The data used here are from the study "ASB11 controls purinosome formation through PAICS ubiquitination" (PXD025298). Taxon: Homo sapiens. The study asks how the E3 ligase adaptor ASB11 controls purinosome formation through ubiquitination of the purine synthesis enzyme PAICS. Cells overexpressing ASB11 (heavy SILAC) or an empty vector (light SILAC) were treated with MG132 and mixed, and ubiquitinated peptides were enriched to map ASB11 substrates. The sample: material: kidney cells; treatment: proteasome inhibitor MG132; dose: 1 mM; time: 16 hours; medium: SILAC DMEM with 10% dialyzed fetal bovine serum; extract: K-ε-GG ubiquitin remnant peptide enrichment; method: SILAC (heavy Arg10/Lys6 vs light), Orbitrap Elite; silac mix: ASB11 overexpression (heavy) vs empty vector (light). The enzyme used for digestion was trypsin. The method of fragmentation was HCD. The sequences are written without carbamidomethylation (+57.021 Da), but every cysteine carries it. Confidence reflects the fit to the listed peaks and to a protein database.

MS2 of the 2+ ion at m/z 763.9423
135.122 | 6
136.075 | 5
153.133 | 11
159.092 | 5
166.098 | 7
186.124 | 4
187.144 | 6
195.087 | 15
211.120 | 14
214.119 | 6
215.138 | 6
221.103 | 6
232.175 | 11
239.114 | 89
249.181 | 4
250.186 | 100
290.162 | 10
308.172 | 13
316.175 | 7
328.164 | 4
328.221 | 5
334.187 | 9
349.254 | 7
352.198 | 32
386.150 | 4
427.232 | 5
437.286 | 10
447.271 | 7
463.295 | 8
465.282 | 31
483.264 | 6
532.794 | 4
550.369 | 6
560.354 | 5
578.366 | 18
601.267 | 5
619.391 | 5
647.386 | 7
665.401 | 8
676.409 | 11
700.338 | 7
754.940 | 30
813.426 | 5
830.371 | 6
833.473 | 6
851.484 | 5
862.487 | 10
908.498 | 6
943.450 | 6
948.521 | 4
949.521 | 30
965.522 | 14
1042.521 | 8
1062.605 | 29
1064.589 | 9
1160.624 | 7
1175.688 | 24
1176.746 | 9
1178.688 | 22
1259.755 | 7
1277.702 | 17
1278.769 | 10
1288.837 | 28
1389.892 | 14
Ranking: {"HTIIISWGGVNVPK[Label:13C(6)]": "99%"}
Mods: a heavy SILAC label on K14
Formula: C65[13C]6H113N19O18
Bonds covered: 12 of 13
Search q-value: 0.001
Protein: Filamin-C (FLNC, Q14315)
Species: Homo sapiens
Neutral mass: 1525.870 Da
Ion assignments:
250.186	y2
239.114	b2
352.198	b3
465.282	b4
754.940	precursor-18(2+)
949.521	y9
1062.605	y10
1175.688	y11
578.366	b5
1277.702	b12
965.522	b9
211.120	a2
153.133	y1
232.175	y2-18
676.409	y7
437.286	a4
862.487	y8
1064.589	b10
334.187	b3-18
463.295	y4
665.401	b6
1160.624	b11-18
647.386	b6-18
447.271	b4-18
349.254	y3
187.144	int. TI-28
135.122	y1-18
908.498	b8
215.138	int. TI
214.119	int. VN
483.264	b9(2+)
833.473	b7-18
550.369	a5
221.103	b2-18
851.484	b7
619.391	y6
560.354	b5-18
328.221	int. TII
159.092	immonium W
328.164	int. GGVN
186.124	int. VN-28
532.794	b10(2+)